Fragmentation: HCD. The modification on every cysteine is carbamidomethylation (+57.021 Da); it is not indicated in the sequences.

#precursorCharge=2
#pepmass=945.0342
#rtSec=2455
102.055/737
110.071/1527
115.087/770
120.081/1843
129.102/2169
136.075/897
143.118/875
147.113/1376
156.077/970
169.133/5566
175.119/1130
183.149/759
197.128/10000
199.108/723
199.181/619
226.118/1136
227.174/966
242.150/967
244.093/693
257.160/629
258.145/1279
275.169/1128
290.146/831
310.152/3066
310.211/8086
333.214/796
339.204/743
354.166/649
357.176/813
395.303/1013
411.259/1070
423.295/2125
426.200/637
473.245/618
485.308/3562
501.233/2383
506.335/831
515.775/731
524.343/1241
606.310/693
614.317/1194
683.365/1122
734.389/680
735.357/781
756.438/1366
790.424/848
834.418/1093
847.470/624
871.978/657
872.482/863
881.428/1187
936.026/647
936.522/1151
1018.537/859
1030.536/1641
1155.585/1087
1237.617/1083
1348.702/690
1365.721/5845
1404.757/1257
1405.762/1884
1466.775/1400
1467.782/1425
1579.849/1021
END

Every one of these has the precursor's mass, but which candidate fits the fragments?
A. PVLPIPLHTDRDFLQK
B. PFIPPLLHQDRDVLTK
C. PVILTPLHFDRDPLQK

C fits best.

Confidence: 99%
Annotation: 197.128: b2, 310.211: b3, 1365.721: y11, 169.133: a2, 485.308: y4, 129.102: y1-H2O, 423.295: b4, 1405.762: b12 iso1, 120.081: imm(F), 110.071: imm(H), 1467.782: y12 iso1, 1466.775: y12, 147.113: y1, 756.438: y6, 258.145: y2-NH3, 1404.757: b12, 524.343: b5, 936.522: p-NH3++, 275.169: y2, 683.365: y11++, 1155.585: y9, 1579.849: y13, 395.303: a4, 242.150: LQ internal, 227.174: IL internal, 872.482: b15++ iso1, 1018.537: y8, 790.424: y13++, 506.335: b5-H2O, 339.204: PLQ internal, 199.108: TP internal, 1348.702: y11-NH3, 871.978: b15++, 936.026: p-H2O++, 257.160: y2-H2O, 199.181: IL-CO internal